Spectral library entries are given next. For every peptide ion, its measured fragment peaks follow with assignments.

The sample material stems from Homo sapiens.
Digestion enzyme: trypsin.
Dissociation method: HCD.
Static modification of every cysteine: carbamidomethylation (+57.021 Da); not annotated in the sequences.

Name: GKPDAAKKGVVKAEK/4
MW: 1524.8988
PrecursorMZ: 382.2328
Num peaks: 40
102.056 2 imm(E)
110.072 4
129.102 100 y1-H2O
130.086 5 y1-NH3
137.117 20
139.087 2
141.102 3
143.118 2
147.113 6 y1
169.097 5 b2-NH3
175.119 3
181.139 2
185.093 4
186.124 8 b2
200.139 2
213.087 6
239.162 2
284.124 3 internal-PDA
306.180 2
347.193 5 y3
355.161 2 internal-PDAA
376.243 3
376.567 2
399.211 2
419.760 2
441.599 3
441.932 3
447.602 14 y13^3+
452.260 4
470.822 5
475.289 3 y4
494.323 2
564.861 6 y11^2+
574.360 3 y5
597.842 2
606.852 2
613.366 2 y12-H2O^2+
622.372 9 y12^2+
730.448 6 y7
858.549 3 y8
Confidence: 0.99

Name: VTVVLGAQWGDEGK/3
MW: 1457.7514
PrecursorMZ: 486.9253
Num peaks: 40
120.081 9
128.108 14
129.066 12 internal-GA
129.103 17 y1-H2O
130.065 10
147.113 11 y1
159.092 68 imm(W)
171.114 9 internal-LG
171.150 19 internal-VV-CO
173.129 39 a2
183.113 15 b2-H2O
185.165 10
199.145 15 internal-VV
201.124 32 b2
204.135 34 y2
282.182 37 b3-H2O
298.119 11
300.193 24 b3
315.167 25 y3-H2O
333.178 31 y3
337.644 17 y6-NH3^2+
367.727 9
370.209 9 internal-LGAQ
371.267 9 a4
395.266 11
399.262 17 b4
401.182 15 y7-H2O^2+
448.204 17 y4
452.290 16
470.300 9
505.227 100 y5
523.326 14
551.358 18 b6-H2O
569.369 12 b6
691.306 97 y6
734.443 17
745.405 10
802.337 42 y7-NH3
947.423 29 y9
1060.512 14 y10
Confidence: 0.99

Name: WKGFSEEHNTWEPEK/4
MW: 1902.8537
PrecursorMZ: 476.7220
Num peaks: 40
102.055 37 imm(E)
104.053 6
110.072 27 imm(H)
120.081 34 imm(F)
129.102 58 y1-H2O
130.065 91
130.086 22 y1-NH3
132.081 34
136.076 10
147.113 36 y1
158.060 15
159.092 100 imm(W)
170.060 61
177.103 11
187.087 6
187.108 18 y3^2+
199.108 23 internal-EP-CO
227.103 27 internal-EP
237.629 5
240.134 7
252.109 5 internal-HN
258.145 21 y2-H2O
261.116 5
262.118 5
270.160 22
276.155 17 y2
298.155 26 b2-NH3
315.181 6 b2
373.208 75 y3
458.879 6
484.241 25 y4-H2O
502.254 8 y4
530.725 7
558.249 6 b9^2+
586.264 6
600.264 5 b10-NH3^2+
608.771 10 b10^2+
688.332 6 y5
884.355 5
902.366 6
Confidence: 0.99